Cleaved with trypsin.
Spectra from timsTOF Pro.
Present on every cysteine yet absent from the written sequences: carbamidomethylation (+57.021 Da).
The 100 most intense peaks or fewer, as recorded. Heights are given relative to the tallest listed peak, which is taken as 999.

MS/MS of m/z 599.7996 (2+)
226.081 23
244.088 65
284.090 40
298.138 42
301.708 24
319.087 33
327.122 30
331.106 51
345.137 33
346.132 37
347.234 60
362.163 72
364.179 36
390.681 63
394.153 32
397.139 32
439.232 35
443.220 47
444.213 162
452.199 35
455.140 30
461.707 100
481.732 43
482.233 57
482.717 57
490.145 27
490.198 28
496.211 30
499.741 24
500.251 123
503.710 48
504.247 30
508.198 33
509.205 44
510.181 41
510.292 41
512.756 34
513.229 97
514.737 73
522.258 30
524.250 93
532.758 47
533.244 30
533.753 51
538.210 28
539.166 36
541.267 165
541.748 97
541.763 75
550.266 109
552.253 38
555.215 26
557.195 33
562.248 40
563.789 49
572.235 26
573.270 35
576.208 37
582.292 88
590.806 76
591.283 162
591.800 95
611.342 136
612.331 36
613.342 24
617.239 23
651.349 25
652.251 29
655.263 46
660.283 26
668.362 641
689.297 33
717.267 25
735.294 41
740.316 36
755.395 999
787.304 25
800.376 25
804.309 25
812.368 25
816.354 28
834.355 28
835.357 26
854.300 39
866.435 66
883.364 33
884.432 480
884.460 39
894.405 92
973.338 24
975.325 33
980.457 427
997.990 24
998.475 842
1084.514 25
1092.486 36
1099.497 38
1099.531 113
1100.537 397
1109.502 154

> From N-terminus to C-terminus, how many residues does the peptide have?
Its length is 11 residues.

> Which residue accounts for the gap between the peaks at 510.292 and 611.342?
Here the gap is 101.050, a match for threonine (T) with its residue mass of 101.048.

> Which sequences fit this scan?
VTNESGTYSLK
P(correct): 99%

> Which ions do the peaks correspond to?
298.14 b3-NH3, 347.23 y3, 444.21 b4, 499.74 y9++, 510.29 y4, 513.23 b5-H2O, 541.27 y10-H2O++, 541.75 y10-NH3++, 550.27 y10++, 590.81 parent-H2O++, 591.28 parent-NH3++, 611.34 y5, 668.36 y6, 689.30 b7, 755.40 y7, 834.36 b8-H2O, 835.36 b8-H2O 13C, 866.44 y8-H2O, 884.43 y8, 980.46 y9-H2O, 998.48 y9, 1099.53 y10

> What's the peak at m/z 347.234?
At m/z 347.234: y3, corresponding to the last 3 residues (SLK), charge 1+.

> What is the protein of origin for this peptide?
Flagellar hook protein FlgE (flgE, P35806), residues 523 to 533.